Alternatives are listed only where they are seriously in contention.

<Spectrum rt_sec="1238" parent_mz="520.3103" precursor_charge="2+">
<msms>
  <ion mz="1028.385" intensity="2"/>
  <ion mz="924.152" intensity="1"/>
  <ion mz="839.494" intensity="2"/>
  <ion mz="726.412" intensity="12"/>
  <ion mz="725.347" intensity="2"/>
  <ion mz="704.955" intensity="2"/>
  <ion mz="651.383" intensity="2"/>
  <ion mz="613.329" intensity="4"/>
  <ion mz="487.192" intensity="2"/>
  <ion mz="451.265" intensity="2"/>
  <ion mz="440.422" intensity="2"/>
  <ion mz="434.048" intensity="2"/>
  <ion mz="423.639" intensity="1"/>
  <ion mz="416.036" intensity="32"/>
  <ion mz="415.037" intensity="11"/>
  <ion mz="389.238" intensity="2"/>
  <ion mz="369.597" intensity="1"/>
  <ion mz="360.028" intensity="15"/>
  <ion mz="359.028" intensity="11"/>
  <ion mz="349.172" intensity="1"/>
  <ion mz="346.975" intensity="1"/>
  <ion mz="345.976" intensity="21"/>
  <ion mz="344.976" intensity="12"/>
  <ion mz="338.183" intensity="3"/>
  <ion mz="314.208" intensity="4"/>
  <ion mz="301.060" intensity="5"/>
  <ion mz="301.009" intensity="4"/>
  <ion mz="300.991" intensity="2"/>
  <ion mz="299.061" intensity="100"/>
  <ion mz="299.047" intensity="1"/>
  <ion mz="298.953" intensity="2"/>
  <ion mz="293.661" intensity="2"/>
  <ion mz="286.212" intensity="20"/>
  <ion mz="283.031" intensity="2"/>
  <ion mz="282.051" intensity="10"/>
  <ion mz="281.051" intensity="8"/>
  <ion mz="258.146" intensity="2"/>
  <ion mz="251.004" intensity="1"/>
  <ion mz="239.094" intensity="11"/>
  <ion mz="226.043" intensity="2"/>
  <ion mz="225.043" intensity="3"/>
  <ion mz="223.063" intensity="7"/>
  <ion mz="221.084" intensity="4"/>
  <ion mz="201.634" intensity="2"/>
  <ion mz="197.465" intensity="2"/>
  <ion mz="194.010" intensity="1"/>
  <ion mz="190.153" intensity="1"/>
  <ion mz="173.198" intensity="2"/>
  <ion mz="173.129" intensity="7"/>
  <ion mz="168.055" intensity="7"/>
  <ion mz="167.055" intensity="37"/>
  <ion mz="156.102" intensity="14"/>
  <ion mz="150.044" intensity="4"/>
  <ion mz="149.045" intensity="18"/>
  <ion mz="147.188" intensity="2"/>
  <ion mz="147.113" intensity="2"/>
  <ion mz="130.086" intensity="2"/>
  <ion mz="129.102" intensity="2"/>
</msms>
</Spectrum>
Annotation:
- 147.113: y1 +K
- 389.238: y3 +LE
- 726.412: y6 +HSL
- 839.494: y7 +I
- 314.208: b2 +K(+72.02)I
- 451.265: b3 +H
- 651.383: b5 +SL
- 129.102: y1-H2O
- 130.086: y1-NH3
- 258.146: y2-H2O
- 173.129: a1
- 286.212: a2
Top candidate: K(+72.02)IHSLLEK [40%]; else anything else [60%]

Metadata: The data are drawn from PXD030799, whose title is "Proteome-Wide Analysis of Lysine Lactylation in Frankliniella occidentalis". Species sampled: Frankliniella sp. BIOUG14947-G11. Digestion of the proteins employed trypsin. Spectra were acquired by HCD fragmentation; the instrument was Q Exactive HF.